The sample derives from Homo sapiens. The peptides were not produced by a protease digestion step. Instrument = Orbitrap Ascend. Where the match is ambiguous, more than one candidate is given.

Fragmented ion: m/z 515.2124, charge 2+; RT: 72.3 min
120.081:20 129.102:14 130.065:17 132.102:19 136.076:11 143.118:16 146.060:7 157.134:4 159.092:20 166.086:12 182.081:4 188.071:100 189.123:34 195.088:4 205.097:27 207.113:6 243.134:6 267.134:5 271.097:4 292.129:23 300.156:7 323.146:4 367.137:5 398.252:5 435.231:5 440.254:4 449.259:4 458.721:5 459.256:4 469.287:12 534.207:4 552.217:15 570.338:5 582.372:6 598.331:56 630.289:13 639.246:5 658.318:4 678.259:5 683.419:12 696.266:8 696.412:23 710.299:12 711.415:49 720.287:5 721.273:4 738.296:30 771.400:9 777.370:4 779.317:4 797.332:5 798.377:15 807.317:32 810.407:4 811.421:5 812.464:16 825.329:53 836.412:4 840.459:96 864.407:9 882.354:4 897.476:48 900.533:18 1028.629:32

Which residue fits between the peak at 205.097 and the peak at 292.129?
Taking the difference yields 87.032, in agreement with serine (S), residue mass 87.032.

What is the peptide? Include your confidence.
GQHGGDWSW
Est. probability: 99%

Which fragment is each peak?
imm W 159.092 | y(1) 205.097 | y(2) 292.129 | b(3) 323.146 | HGGD internal 367.137 | b(6)-H2O 534.207 | b(6) 552.217 | a(7) 710.299 | b(7)-H2O 720.287 | b(7)-NH3 721.273 | b(7) 738.296 | a(8) 797.332 | b(8)-H2O 807.317 | b(8) 825.329

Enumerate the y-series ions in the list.
y1 and y2.

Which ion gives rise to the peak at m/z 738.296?
m/z 738.296 is due to b(7), that is, the first 7 residues (GQHGGDW), charge 1+.